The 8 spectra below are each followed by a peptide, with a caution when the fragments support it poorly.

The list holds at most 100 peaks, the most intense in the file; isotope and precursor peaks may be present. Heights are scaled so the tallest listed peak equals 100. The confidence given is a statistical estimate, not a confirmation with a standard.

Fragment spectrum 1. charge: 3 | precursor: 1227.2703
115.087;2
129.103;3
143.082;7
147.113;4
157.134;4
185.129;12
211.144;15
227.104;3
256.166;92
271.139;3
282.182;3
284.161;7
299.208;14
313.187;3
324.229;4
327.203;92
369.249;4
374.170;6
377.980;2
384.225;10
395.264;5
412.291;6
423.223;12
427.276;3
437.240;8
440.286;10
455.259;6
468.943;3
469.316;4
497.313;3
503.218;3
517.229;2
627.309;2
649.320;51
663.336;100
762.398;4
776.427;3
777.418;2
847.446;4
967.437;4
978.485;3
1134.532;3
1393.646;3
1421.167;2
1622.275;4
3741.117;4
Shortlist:
1. AALAIGADGVMAEVHPDPSVALSDSAQQMAIPEFE[Methyl]K | speculative, 20%
2. AALAIGADGVMAEVHPDPSVALSDSAQQMAIPE[Methyl]FEK | speculative, 15%
These differ only in where the modification sits.
Labelled peaks under the best match: a2 115.087, y1-H2O 129.103, b2 143.082, y1 147.113, AL-CO internal 157.134, AL internal 185.129, IP internal 211.144, PE internal 227.104, b3 256.166, AIP internal 282.182, PSV internal 284.161, a4 299.208, AIGA internal 313.187, b4 327.203, ALAI internal 369.249, PEF internal 374.170, a5 412.291, y3 437.240, b5 440.286, a6 469.316, b6 497.313, PEFE[Methyl] internal 517.229, y5 663.336, y6 776.427, y7 847.446, y8 978.485, y26++ 1421.167, b33++ 1622.275

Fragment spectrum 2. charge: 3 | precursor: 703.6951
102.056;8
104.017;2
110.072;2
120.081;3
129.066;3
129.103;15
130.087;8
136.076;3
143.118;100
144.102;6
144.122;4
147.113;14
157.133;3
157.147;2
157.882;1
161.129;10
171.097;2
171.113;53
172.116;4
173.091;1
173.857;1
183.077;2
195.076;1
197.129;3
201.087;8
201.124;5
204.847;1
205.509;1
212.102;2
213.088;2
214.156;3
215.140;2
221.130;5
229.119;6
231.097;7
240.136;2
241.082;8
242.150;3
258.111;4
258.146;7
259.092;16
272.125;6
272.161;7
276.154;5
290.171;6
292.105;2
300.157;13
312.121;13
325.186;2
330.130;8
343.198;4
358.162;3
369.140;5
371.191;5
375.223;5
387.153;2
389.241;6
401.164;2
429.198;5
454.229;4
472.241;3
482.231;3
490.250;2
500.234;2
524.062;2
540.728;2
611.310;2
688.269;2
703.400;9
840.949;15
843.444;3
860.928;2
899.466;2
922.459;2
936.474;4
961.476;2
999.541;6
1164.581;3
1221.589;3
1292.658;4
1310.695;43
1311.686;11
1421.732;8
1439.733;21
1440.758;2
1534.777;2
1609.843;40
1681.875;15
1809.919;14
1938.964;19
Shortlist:
1. AVEEAGIEPVDRPE[Methyl]IDVEK | fair, 80%
Labelled peaks: imm(E) 102.056, AG internal 129.066, y1-H2O 129.103, y1-NH3 130.087, a2 143.118, a2 isotope 144.122, y1 147.113, b2 171.113, b2 isotope 172.116, EA-CO internal 173.091, EA-H2O internal 183.077, PV internal 197.129, EA internal 201.087, VE-CO internal 201.124, VE internal 229.119, EE-CO internal 231.097, EE-H2O internal 241.082, AGI internal 242.150, y2-H2O 258.146, EE internal 259.092, a3 272.161, y2 276.154, b3 300.157, EEA-H2O internal 312.121, EEA internal 330.130, VEE internal 358.162, EAGI internal 371.191, y3 375.223, EEAG internal 387.153, b4 429.198, y4-H2O 472.241, y4 490.250, b5 500.234, y15++ 840.949, y7 843.444, y17-NH3++ 961.476, y8 999.541, y11 1310.695, y12-H2O 1421.732, y12 1439.733, y14 1609.843, y16 1809.919, y17 1938.964

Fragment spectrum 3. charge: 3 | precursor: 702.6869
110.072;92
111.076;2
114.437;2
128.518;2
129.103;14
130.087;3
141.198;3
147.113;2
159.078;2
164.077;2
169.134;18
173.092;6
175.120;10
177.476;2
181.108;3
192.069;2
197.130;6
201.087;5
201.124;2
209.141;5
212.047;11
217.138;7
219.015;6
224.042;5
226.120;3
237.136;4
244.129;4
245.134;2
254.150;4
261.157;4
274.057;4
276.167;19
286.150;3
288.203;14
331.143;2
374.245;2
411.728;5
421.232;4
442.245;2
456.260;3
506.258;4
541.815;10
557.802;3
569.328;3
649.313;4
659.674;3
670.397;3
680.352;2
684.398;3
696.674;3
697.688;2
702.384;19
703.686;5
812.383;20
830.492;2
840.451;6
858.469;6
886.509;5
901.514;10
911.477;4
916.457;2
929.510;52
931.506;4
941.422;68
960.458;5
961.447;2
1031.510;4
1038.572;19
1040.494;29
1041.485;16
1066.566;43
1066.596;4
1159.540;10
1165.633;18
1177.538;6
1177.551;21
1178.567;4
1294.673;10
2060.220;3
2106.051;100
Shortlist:
1. ERGITISTAHVEYE[Methyl]TETR | good, 85%
Labelled peaks: imm(H) 110.072, imm(H) isotope 111.076, TA internal 173.092, y1 175.120, IS internal 201.124, HV-CO internal 209.141, HV internal 237.136, y2 276.167, b2 286.150, b8-NH3++ 421.232, b4 456.260, y4 506.258, y5 649.313, y17+++ 659.674, b6 670.397, parent-H2O+++ 696.674, y6 812.383, b8-H2O 840.451, b8 858.469, a9 901.514, b9 929.510, y7 941.422, a10 1038.572, y8 1040.494, b10 1066.566, y9-H2O 1159.540, b11 1165.633, y9 1177.551, b12 1294.673, parent 2106.051

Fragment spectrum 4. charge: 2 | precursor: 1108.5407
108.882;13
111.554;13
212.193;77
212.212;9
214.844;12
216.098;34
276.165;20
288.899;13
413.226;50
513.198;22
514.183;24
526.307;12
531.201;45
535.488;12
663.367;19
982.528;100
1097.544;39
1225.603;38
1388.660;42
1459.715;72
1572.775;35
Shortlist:
1. NTDEALLAYQN[Deamidated]GYVHLHTR | firm, 98%
Labelled peaks: b2 216.098, y2 276.165, y3 413.226, b5-H2O 513.198, b5-NH3 514.183, y4 526.307, b5 531.201, y5 663.367, y8 982.528, y9 1097.544, y10 1225.603, y11 1388.660, y12 1459.715, y13 1572.775

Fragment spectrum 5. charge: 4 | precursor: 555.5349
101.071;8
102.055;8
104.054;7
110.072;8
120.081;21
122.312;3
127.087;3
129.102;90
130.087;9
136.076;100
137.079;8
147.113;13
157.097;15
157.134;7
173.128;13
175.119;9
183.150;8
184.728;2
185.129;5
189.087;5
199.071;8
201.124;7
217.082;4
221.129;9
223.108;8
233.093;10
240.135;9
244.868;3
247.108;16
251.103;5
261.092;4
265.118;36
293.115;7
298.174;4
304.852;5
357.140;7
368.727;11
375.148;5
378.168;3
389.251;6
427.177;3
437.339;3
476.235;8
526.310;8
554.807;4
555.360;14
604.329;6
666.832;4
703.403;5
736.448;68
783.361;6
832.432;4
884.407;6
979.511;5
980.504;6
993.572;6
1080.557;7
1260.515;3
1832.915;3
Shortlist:
1. GVEERPDGVTVTFEVKGE[Methyl]EK | speculative, 20%
2. GVEERPDGVTVTFEVKGEE[Methyl]K | speculative, 20%
These differ only in where the modification sits.
Labelled peaks under the best match: imm(E) 102.055, imm(F) 120.081, a2 129.102, y1-NH3 130.087, y1 147.113, b2 157.097, TFE internal 378.168, y4 476.235, y5 604.329, y6 703.403, b7 783.361, y7 832.432, y8 979.511, y9 1080.557

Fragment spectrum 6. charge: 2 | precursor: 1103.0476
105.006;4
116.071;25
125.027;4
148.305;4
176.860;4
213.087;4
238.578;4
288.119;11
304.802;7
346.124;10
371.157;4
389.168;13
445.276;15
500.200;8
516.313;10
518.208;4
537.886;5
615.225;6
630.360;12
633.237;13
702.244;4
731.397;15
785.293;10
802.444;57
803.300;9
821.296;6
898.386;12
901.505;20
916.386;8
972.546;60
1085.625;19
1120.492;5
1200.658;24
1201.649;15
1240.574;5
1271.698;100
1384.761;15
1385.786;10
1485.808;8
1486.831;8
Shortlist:
1. SGE[Methyl]TEDSTIADIAVATNAGQIK | good, 85%
Labelled peaks: b3 288.119, TED internal 346.124, b4-H2O 371.157, b4 389.168, y4 445.276, b5-H2O 500.200, y5 516.313, b5 518.208, b6-H2O 615.225, y6 630.360, b6 633.237, b7-H2O 702.244, y7 731.397, y8 802.444, b8-H2O 803.300, y9 901.505, b9-H2O 916.386, y10 972.546, y11 1085.625, y12 1200.658, y13 1271.698, y14 1384.761, y15 1485.808

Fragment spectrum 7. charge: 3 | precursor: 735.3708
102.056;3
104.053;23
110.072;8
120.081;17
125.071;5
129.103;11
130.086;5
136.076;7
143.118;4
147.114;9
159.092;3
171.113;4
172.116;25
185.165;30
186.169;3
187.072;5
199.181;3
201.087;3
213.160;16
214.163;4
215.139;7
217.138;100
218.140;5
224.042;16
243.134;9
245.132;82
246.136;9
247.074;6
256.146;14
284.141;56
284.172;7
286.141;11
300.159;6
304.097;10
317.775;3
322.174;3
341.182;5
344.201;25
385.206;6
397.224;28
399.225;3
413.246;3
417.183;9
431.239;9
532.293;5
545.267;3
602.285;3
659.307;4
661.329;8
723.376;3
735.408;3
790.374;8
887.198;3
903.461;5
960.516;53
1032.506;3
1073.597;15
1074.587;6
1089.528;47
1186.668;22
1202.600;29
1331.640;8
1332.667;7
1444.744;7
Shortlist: unidentified

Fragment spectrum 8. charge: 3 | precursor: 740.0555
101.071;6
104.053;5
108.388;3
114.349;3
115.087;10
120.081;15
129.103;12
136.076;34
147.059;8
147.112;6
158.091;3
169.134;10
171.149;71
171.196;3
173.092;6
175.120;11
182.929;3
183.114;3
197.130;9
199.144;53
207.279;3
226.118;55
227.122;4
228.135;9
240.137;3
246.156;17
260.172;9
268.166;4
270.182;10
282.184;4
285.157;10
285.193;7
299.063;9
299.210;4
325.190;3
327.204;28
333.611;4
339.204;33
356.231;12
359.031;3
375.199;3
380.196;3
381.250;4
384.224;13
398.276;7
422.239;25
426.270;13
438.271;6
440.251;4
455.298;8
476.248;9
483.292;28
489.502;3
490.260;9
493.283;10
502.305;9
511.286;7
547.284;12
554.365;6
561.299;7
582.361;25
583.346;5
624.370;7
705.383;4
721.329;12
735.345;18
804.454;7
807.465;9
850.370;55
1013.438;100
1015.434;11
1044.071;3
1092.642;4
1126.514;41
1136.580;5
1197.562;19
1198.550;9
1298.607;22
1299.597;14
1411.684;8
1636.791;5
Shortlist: not identified

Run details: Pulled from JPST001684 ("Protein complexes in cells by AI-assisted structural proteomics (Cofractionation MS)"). Sample species: Bacillus subtilis subsp. subtilis str. 168. Peptides were generated by digestion with trypsin. The mass spectrometer was Q Exactive.